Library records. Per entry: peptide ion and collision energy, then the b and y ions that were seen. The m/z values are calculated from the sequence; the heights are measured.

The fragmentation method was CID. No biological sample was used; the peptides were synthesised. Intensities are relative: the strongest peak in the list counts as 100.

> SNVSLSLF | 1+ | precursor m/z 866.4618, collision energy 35
<pre>
301.151;1 b3,
366.202;2 y3,
388.183;2 b4,
479.286;5 y4,
501.267;14 b5,
566.318;10 y5,
588.299;21 b6,
665.387;100 y6,
701.383;93 b7
</pre>

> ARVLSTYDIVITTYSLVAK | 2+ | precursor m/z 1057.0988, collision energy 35
<pre>
317.218;6 y3,
327.214;2 b3,
430.302;6 y4,
440.298;9 b4,
498.292;3 y9(2+),
510.280;11 b9(2+),
517.334;8 y5,
527.330;7 b5,
559.814;10 b10(2+),
604.368;3 y11(2+),
616.356;6 b11(2+),
628.378;8 b6,
661.882;6 y12(2+),
666.880;8 b12(2+),
680.398;14 y6,
717.404;6 b13(2+),
743.414;4 y13(2+),
781.445;18 y7,
791.441;8 b7,
793.937;15 y14(2+),
798.935;6 b14(2+),
837.453;6 y15(2+),
842.451;14 b15(2+),
882.493;30 y8,
893.995;19 y16(2+),
898.993;10 b16(2+),
906.468;100 b8,
943.530;18 y17(2+),
948.527;12 b17(2+),
984.046;24 b18(2+),
995.577;29 y9,
1019.552;46 b9,
1021.580;24 y18(2+),
1094.646;18 y10,
1118.620;67 b10,
1207.730;67 y11,
1231.704;73 b11,
1322.757;7 y12,
1332.752;37 b12,
1433.800;14 b13,
1485.820;6 y13,
1586.868;5 y14,
1596.863;11 b14,
1673.900;9 y15,
1683.895;9 b15,
1786.984;3 y16,
1796.979;18 b16,
1886.052;3 y17,
1896.048;24 b17,
1967.085;12 b18
</pre>

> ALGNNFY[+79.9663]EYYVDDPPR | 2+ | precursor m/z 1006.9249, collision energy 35
<pre>
356.193;2 b4,
369.224;70 y3,
470.236;5 b5,
484.251;12 y4,
512.740;2 y8(2+),
577.262;2 y9(2+),
599.278;25 y5,
617.304;4 b6,
698.347;33 y6,
772.311;7 y11(2+),
829.332;5 y12(2+),
860.334;20 b7,
861.410;51 y7,
886.354;21 y13(2+),
914.864;23 y14(2+),
971.406;21 y15(2+),
989.376;100 b8,
1024.473;22 y8,
1152.440;17 b9,
1153.516;37 y9,
1315.503;22 b10,
1396.546;39 y10,
1414.572;19 b11,
1529.599;14 b12,
1543.614;14 y11,
1644.625;67 b13,
1657.657;10 y12,
1741.678;2 b14,
1828.721;1 y14,
1838.731;3 b15
</pre>

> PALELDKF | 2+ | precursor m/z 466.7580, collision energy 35
<pre>
166.086;43 y1,
169.097;46 b2,
282.181;21 b3,
294.181;24 y2,
382.713;3 y6(2+),
384.219;59 b7(2+),
409.208;17 y3,
411.224;37 b4,
418.232;5 y7(2+),
522.292;32 y4,
524.308;21 b5,
639.335;62 b6,
651.335;41 y5,
764.419;100 y6,
767.430;65 b7,
835.456;29 y7
</pre>

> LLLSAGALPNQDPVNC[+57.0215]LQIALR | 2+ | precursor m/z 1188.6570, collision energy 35
<pre>
359.240;3 y3,
472.324;3 y4,
600.383;3 y5,
626.387;10 b7,
713.467;3 y6,
739.471;13 b8,
819.425;10 y14(2+),
873.497;5 y7,
875.967;7 y15(2+),
911.486;1 y16(2+),
939.996;5 y17(2+),
950.567;2 b10,
975.515;7 y18(2+),
987.540;9 y8,
1019.031;8 y19(2+),
1075.573;5 y20(2+),
1078.625;4 b11,
1132.115;1 y21(2+),
1183.662;3 y10,
1298.688;11 y11,
1389.774;4 b14,
1426.747;4 y12,
1503.817;3 b15,
1540.790;2 y13,
1637.843;100 y14,
1750.927;11 y15,
1776.931;1 b17,
1821.964;2 y16,
1878.985;3 y17,
1904.990;3 b18
</pre>

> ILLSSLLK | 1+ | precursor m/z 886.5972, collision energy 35
<pre>
260.197;3 y2,
340.259;15 b3,
373.281;22 y3,
427.292;13 b4,
460.313;28 y4,
514.324;76 b5,
547.345;46 y5,
627.408;100 b6,
660.429;50 y6,
740.492;37 b7,
773.513;14 y7
</pre>

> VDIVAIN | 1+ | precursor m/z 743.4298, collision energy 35
<pre>
317.182;2 y3,
328.187;5 b3,
416.250;2 y4,
427.255;4 b4,
498.292;33 b5,
611.376;100 b6
</pre>

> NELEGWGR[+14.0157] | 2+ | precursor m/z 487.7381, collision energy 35
<pre>
189.135;4 y1,
244.093;56 b2,
245.132;4 y4(2+),
246.156;18 y2,
357.177;57 b3,
366.195;3 y6(2+),
430.717;5 y7(2+),
432.235;10 y3,
543.241;5 b5,
618.299;84 y5,
729.320;9 b6,
731.383;100 y6,
786.342;2 b7
</pre>

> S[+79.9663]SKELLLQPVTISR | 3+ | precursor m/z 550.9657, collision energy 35
<pre>
262.151;3 y2,
288.179;1 y5(2+),
336.706;63 y6(2+),
369.675;3 b6(2+),
375.235;5 y3,
383.133;2 b3,
400.735;8 y7(2+),
426.217;23 b7(2+),
457.277;9 y8(2+),
476.283;22 y4,
490.247;57 b8(2+),
513.819;4 y9(2+),
538.773;16 b9(2+),
575.351;4 y5,
588.307;6 b10(2+),
625.259;4 b5,
634.882;1 y11(2+),
638.831;5 b11(2+),
672.404;100 y6,
695.373;2 b12(2+),
738.343;25 b6,
800.462;4 y7,
851.427;11 b7,
979.486;16 b8
</pre>

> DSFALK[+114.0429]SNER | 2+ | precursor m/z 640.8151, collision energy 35
<pre>
304.162;10 y2,
350.135;14 b3,
374.191;4 y5(2+),
418.204;18 y3,
421.172;32 b4,
430.733;12 y6(2+),
466.251;16 y7(2+),
489.238;5 b8(2+),
505.237;100 y4,
534.256;26 b5,
539.786;41 y8(2+),
553.759;4 b9(2+),
583.302;57 y9(2+),
747.374;78 y5,
776.394;37 b6,
860.458;44 y6,
863.426;7 b7,
931.496;28 y7,
977.469;3 b8,
1078.564;2 y8,
1106.511;8 b9
</pre>

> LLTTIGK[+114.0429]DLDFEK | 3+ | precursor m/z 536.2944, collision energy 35
<pre>
227.175;7 b2,
423.224;4 y3,
504.753;2 y7(2+),
538.251;1 y4,
589.806;3 y9(2+),
640.330;4 y10(2+),
651.335;4 y5,
690.854;100 y11(2+),
747.396;5 y12(2+),
766.362;5 y6
</pre>